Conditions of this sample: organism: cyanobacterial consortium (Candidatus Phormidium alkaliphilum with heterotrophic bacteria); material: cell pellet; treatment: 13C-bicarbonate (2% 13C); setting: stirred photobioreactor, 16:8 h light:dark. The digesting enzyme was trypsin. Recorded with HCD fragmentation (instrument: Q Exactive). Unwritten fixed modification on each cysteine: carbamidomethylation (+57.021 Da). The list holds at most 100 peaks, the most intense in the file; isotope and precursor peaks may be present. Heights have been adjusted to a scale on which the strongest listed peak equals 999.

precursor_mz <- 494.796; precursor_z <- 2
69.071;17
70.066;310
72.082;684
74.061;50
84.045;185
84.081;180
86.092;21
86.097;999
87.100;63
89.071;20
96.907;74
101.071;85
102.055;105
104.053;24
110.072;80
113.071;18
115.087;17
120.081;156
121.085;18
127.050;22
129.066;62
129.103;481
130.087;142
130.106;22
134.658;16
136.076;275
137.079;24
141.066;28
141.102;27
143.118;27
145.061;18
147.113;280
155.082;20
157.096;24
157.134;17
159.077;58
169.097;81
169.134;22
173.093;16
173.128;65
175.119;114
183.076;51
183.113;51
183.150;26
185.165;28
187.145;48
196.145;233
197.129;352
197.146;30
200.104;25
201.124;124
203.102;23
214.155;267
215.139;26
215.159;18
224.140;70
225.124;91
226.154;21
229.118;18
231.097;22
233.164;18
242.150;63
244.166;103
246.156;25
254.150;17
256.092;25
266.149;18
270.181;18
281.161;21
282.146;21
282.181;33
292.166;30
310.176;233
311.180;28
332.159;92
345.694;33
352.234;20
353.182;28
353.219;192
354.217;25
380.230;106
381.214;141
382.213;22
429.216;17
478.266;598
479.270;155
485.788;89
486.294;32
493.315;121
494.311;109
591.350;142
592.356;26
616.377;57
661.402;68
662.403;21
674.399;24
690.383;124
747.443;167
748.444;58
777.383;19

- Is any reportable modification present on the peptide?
  The answer is no.

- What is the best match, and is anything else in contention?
  - QLGVIPAYK - 0.99

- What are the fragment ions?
  y1 147.113
y2 310.176
y3 381.214
y4 478.266
y5 591.350
y7 747.443
b2 242.150
y1-18 129.103
y1-17 130.087
y2-18 292.166
b2-18 224.140
b2-17 225.124
b3-18 281.161
b3-17 282.146
b4-18 380.230
b7-18 661.402
a1 101.071
a2 214.155
prec-18^2 485.788
PA-28 internal 141.102
GV internal 157.096
PA internal 169.097
LGV internal 270.181
IPA internal 282.181
PAY internal 332.159
imm. P 70.066
imm. V 72.082
imm. Q-17 84.045
imm. K-17 84.081
imm. L/I 86.097
imm. Y 136.076
imm. L/I isotope 87.100
y1-18 isotope 130.106
imm. Y isotope 137.079
a2 isotope 215.159
y2 isotope 311.180
y4 isotope 479.270
prec-18^2 isotope 486.294
y5 isotope 592.356
b7-18 isotope 662.403
y7 isotope 748.444

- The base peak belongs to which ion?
  Peak m/z 86.097 -> imm. L/I: the immonium ion of leucine or isoleucine.

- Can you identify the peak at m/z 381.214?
  Peak at m/z 381.214, assigned y3: the last 3 residues (AYK), charge 1+.

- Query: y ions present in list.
  y1, y2, y3, y4, y5 and y7.